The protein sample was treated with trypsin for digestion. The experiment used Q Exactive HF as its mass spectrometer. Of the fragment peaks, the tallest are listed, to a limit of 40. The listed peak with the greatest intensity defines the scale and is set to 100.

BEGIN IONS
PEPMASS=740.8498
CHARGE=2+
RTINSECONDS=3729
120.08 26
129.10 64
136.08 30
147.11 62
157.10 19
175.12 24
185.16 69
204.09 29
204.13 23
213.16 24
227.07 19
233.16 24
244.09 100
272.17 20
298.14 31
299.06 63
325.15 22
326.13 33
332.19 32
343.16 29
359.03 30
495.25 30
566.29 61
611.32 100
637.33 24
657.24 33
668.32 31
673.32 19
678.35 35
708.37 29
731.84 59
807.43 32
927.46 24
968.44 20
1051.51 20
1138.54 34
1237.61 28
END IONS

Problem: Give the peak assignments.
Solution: 147.11 y1, 204.13 y2, 332.19 y3, 495.25 y4, 566.29 y5, 637.33 y6, 708.37 y7, 807.43 y8, 1051.51 y10, 1138.54 y11, 1237.61 y12, 244.09 b2, 343.16 b3, 129.10 y1-H2O, 227.07 b2-NH3, 325.15 b3-H2O, 326.13 b3-NH3, 657.24 b6-NH3, 968.44 b10-H2O, 731.84 parent-H2O^2+, 136.08 immonium Y

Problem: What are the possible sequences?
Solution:
1. QDVSDEVAAAYQGK (almost certain)